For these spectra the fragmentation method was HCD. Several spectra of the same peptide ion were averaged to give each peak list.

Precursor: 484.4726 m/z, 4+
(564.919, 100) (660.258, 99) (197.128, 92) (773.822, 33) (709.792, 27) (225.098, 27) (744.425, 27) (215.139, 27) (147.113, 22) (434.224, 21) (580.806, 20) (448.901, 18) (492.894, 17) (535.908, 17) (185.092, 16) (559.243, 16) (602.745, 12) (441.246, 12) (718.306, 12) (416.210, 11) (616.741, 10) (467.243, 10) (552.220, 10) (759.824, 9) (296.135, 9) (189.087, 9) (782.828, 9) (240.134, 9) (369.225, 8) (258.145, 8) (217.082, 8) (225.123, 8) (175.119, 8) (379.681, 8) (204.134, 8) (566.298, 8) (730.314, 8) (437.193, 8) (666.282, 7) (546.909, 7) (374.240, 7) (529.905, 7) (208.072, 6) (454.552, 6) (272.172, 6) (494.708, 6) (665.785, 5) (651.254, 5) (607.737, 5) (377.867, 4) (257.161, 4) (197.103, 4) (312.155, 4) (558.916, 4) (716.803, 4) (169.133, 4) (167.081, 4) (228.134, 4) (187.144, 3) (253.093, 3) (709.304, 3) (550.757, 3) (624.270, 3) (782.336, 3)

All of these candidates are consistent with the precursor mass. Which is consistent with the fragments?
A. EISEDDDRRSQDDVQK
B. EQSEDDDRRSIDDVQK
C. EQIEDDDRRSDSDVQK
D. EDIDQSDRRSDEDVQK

A, peptide EISEDDDRRSQDDVQK.

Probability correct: 99%
Peak labels: 147.113 y1, 215.139 a2, 225.123 b2-H2O, 257.161 y2-H2O, 258.145 y2-NH3, 312.155 b3-H2O, 374.240 y3, 377.867 y9 3+, 416.210 y10 3+, 454.552 y11 3+, 492.894 y12 3+, 535.908 y13 3+, 564.919 y14 3+, 566.298 y9 2+